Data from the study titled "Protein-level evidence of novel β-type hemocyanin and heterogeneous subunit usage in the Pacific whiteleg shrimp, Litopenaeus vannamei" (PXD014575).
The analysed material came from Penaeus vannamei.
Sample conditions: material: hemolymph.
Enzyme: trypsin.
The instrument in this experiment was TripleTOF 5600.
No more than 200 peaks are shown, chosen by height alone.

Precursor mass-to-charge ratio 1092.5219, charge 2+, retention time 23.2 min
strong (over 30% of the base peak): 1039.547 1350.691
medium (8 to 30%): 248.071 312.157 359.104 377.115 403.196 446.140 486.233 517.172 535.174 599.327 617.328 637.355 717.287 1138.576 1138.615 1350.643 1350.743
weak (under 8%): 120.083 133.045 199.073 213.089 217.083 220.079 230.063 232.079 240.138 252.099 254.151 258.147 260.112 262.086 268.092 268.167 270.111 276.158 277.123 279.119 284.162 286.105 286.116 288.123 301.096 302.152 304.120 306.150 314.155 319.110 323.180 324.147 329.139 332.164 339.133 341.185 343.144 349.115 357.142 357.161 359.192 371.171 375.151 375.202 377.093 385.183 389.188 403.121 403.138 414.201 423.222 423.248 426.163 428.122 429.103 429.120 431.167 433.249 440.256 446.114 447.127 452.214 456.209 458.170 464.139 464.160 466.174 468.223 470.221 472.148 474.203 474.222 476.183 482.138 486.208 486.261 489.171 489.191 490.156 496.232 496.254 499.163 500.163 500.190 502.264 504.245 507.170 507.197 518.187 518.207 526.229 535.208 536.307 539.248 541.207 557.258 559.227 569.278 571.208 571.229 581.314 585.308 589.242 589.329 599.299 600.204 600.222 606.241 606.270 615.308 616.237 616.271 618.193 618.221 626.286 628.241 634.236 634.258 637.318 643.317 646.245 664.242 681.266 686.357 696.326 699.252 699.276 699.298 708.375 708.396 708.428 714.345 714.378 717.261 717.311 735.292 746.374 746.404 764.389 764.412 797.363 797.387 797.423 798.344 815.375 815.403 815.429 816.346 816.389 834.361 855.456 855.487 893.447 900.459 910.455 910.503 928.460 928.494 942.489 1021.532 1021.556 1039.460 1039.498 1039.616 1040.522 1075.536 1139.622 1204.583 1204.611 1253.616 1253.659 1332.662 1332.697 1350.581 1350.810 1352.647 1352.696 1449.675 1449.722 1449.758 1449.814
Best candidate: C[Carbamidomethyl]SESAVTVPDVPSFATLFEK [0.99]
Molecular formula: C97H150N22O33S | Mass error: -7.5 ppm | Backbone bonds with an ion: 17 of 19 | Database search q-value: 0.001 | Precursor neutral mass: 2183.029 Da | Residues whose order the peaks leave open: C1-S2, E19-K20
Fragment assignments: imm(F) (120.08), a1+ (133.05), internal SE-H2O (199.07), internal PD (213.09), internal SE (217.08), a2+ (220.08), b2-H2O+ (230.06), b2+ (248.07), y2-H2O+ (258.15), internal ESA-H2O (270.11), y2+ (276.16), internal FE (277.12), internal VPS (284.16), internal ESA (288.12), internal SFA (306.15), internal VPD (312.16), internal PSF-H2O (314.16), internal PSF (332.16), a3+ (349.12), b3-H2O+ (359.10), internal SAVT (359.19), internal SESA (375.15), b3+ (377.12), internal PSFA (403.20), y3+ (423.22), internal FATL (433.25), b4-H2O+ (446.14), b4+ (464.14), internal PDVPS (496.23), internal PSFAT (504.25), b5-H2O+ (517.17), b5+ (535.17), y4+ (536.31), b6-H2O+ (616.24), internal PSFATL (617.33), b6+ (634.26), y5+ (637.36), internal PDVPSF (643.32), y6+ (708.40), b7-H2O+ (717.29), b7+ (735.29), b8-H2O+ (816.35), b8+ (834.36), y7+ (855.46), y8+ (942.49), y9-H2O+ (1021.53), y9+ (1039.55), y10+ (1138.62), y10+ iso1 (1139.62), y11+ (1253.66), y12-H2O+ (1332.70), y12+ (1350.69), y13+ (1449.76)